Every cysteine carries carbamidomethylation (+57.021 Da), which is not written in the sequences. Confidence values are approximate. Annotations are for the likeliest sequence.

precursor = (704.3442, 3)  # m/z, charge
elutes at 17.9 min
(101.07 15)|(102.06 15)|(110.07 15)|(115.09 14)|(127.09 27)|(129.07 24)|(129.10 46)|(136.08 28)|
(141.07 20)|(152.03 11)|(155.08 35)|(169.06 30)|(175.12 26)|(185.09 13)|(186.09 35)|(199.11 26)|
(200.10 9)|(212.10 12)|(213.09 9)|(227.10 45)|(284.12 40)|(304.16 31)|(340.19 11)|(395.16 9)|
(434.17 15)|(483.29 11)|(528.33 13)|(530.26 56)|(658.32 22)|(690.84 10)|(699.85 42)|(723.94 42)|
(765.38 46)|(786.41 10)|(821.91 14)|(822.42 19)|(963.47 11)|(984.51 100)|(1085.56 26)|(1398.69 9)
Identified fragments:
mz,ion
175.12,y1 +R
304.16,y2 +E
530.26,y4 +PE
658.32,y5 +Q
786.41,y6 +K
984.51,y8 +PT
1085.56,y9 +T
1398.69,y13
699.85,y13^2
765.38,y14^2 +M
821.91,y15^2 +L
963.47,y18^2 +GPE
186.09,b2 +GQ
690.84,y13-18^2
169.06,b2-17
127.09,GP-28 internal
129.07,GA internal
155.08,GP internal
199.11,TP internal
200.10,AQ internal
227.10,PE internal
284.12,GPE internal
340.19,PEL internal
101.07,immonium Q
102.06,immonium E
822.42,y15^2 13C
Putative peptide: GQGPELMGGAQTPTKQPEER
Assignment confidence: 99%
Modifications: none
Theoretical neutral mass: 2110.0113 Da
Error: -0.3 ppm
Matched intensity: 74%
Bonds covered: 11 of 19
Measured neutral mass: 2110.011 Da
Residues whose order the peaks leave open: G1-Q2, G3-E5, G8-Q11, P13-T14, P17-E18

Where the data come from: The sample originates from Homo sapiens. Recorded for this sample: material: PBMC supernatant (secretome). The protein sample was treated with trypsin for digestion. The fragments were produced by HCD.